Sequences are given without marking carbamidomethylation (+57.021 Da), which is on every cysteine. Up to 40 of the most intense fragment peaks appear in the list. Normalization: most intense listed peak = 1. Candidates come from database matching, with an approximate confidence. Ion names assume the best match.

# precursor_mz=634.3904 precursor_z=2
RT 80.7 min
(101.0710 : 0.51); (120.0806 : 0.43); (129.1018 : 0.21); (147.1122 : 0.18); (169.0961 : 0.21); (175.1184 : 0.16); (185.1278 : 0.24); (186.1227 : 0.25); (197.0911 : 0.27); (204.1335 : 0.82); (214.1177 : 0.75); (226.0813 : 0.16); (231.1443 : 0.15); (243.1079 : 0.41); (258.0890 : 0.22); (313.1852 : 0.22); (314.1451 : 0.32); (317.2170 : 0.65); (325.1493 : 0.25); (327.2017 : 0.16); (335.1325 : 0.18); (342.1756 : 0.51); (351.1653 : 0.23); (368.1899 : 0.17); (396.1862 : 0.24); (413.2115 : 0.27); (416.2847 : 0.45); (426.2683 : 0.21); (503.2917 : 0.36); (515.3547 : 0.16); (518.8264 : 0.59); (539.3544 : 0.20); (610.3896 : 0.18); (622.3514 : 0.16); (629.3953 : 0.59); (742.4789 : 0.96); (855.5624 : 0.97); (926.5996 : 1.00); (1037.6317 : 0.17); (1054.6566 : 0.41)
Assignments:
ion	m/z
y1	147.1122
y2	204.1335
y3	317.2170
y4	416.2847
y9	926.5996
y10	1054.6566
b2	214.1177
b3	342.1756
y1-H2O	129.1018
y10-NH3	1037.6317
b2-NH3	197.0911
b3-NH3	325.1493
a2	186.1227
int. LNV	327.2017
Imm-Q	101.0710
Matches:
#1 NVQGLILNVLGK	0.65
#2 NVGQLILNVLGK	0.10
#3 something unlisted	0.25
Two adjacent residues could be the other way round.

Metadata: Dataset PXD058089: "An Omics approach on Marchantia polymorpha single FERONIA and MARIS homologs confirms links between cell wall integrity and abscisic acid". Sample origin: Marchantia polymorpha. Recorded for this sample: run type: fraction series; material: thallus with rhizoids; pooled conditions: Tak-1, Tak-2, Mpfer-1, Mpmri-1; extract: strong cation exchange fractionation; fraction: SCX fraction 8. Cleaved with trypsin. Data were collected with HCD fragmentation on Q Exactive Plus.